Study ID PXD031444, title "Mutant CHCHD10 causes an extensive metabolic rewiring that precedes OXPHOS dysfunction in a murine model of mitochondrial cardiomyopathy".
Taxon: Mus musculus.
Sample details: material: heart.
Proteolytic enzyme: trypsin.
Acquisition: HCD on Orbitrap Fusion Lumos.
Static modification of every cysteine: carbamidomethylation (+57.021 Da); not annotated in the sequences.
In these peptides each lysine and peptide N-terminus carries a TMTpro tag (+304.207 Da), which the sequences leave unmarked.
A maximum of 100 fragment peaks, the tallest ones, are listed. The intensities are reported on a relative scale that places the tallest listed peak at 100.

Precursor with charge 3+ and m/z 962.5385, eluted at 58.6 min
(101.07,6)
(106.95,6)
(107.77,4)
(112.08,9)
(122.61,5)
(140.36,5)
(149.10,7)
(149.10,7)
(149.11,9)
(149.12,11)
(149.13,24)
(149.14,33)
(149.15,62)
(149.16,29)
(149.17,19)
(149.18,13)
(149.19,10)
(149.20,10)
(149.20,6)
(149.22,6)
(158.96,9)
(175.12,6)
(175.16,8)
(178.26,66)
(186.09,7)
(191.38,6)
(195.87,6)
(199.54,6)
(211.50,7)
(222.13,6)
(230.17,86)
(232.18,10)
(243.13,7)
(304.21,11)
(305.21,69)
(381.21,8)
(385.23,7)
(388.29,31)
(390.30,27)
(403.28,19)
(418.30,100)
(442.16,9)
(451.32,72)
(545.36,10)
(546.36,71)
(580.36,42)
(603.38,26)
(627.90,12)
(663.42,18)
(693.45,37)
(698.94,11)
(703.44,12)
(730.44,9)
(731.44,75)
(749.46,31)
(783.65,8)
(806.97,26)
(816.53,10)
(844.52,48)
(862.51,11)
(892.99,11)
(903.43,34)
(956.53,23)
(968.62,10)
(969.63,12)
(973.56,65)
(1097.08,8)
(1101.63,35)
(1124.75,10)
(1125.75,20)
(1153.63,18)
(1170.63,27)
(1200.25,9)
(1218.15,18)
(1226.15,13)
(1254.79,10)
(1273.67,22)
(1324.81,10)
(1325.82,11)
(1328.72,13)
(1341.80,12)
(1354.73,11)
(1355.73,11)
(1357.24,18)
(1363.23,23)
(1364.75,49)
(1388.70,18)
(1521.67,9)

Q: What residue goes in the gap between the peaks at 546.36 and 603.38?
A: The step is 57.02; glycine (G) has residue mass 57.02 and matches it.

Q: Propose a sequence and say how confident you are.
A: {"LQGQLEQGDDTAAEKLEK": "very strong, 99%"}

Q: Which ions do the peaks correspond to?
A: 101.07 is Imm-Q, 186.09 is int QG, 243.13 is int LE, 305.21 is intact tag, 390.30 is a1, 418.30 is b1, 451.32 is y1, 546.36 is b2, 580.36 is y2, 603.38 is b3, 627.90 is y5++, 663.42 is y6++, 693.45 is y3, 698.94 is y7++, 731.44 is b4, 749.46 is y8++, 806.97 is y9++, 816.53 is a5, 844.52 is b5, 892.99 is y11++, 956.53 is precursor-H2O+++, 973.56 is b6, 1097.08 is b15++, 1101.63 is b7, 1125.75 is y4, 1153.63 is b16++, 1170.63 is y16++, 1218.15 is b17++, 1226.15 is y17-NH3++, 1254.79 is y5, 1273.67 is b9, 1325.82 is y6, 1388.70 is b10

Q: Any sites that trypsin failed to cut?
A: Missed cleavage count: 1; located after K15.

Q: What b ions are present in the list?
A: b1, b2, b3, b4, b5, b6, b7, b9, b10, b15, b16 and b17.